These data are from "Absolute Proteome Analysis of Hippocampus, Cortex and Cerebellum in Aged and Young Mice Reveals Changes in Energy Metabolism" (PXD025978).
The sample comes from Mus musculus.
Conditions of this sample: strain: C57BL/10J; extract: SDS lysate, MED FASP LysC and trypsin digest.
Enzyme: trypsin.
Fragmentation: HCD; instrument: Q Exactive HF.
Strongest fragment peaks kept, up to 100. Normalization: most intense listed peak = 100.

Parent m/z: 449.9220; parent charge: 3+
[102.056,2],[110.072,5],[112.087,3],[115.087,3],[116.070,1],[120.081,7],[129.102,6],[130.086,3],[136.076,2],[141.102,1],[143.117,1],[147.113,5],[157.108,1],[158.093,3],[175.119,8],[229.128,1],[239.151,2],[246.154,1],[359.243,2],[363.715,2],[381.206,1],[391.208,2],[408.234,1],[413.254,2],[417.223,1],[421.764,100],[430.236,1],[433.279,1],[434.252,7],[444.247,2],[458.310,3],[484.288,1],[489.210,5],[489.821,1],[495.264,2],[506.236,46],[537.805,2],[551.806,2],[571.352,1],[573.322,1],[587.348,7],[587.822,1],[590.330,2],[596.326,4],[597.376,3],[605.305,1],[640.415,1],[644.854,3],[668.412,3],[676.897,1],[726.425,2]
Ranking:
* RSFDVREVIAR	99%
Explained intensity: 79%
Protein match: Methylcrotonoyl-CoA carboxylase beta chain, mitochondrial (Mccc2, Q3ULD5)
Position in protein: 327-337
What each peak is: 102.056 -> Imm-E, 112.087 -> Imm-R-NH3, 120.081 -> Imm-F, 157.108 -> y1-H2O, 158.093 -> y1-NH3, 175.119 -> y1, 229.128 -> y2-NH3, 246.154 -> y2, 359.243 -> y3, 363.715 -> y6-NH3++, 381.206 -> b6++, 391.208 -> b3, 413.254 -> y7-NH3++, 421.764 -> y7++, 444.247 -> prec-NH3+++, 458.310 -> y4, 484.288 -> int(VREV), 489.210 -> b4-NH3, 495.264 -> b8++, 506.236 -> b4, 551.806 -> b9++, 587.348 -> y5, 587.822 -> y10-NH3++, 596.326 -> y10++, 605.305 -> b5, 726.425 -> y6-NH3